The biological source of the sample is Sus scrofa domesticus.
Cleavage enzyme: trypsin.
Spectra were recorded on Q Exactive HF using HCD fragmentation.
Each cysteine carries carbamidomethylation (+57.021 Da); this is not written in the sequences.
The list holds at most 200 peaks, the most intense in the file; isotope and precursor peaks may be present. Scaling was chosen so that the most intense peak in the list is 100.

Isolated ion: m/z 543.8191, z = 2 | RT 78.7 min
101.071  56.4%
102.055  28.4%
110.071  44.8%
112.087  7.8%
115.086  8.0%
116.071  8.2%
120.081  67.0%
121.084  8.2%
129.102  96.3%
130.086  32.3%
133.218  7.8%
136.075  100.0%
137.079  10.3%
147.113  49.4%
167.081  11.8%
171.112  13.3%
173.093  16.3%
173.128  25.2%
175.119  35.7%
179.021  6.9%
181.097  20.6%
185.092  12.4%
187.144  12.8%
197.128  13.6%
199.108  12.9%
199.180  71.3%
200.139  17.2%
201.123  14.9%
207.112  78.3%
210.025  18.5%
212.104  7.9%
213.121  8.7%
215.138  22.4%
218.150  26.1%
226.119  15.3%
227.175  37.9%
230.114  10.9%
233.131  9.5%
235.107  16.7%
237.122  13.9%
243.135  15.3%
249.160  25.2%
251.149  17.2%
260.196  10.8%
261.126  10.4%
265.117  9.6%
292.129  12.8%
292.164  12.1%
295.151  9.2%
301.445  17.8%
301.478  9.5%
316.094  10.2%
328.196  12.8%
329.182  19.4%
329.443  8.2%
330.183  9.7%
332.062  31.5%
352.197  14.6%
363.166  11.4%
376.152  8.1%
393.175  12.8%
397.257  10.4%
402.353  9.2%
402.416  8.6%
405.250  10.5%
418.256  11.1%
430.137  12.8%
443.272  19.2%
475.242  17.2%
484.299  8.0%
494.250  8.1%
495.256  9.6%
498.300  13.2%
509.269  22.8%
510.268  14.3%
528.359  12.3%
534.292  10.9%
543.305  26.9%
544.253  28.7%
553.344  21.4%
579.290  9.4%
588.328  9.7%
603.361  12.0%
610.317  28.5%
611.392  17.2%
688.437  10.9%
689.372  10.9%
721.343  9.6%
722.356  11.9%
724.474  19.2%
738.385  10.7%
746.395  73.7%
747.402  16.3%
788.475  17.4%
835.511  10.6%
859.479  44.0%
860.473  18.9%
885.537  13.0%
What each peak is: y(1) = 147.113; y(2) = 260.196; y(3) = 397.257; y(4) = 498.300; y(5) = 611.392; y(6) = 724.474; b(2) = 235.107; b(3) = 363.166; y(1)-H2O = 129.102; y(1)-NH3 = 130.086; y(7)-NH3 = 835.511; y(7)-NH3 2+ = 418.256; a(2) = 207.112; internal LTH = 352.197; Imm-Q = 101.071; Imm-H = 110.071; Imm-F = 120.081; Imm-F isotope = 121.084
Best candidate: SFQILTHLK - 99%
PTMs: none; Elemental formula: C51H83N13O13; Mass error: +0.3 ppm; Protein match: IKBKB interacting protein (IKBIP, A0A4X1SQH7); Protein's organism: Sus scrofa; Precursor neutral mass: 1085.624 Da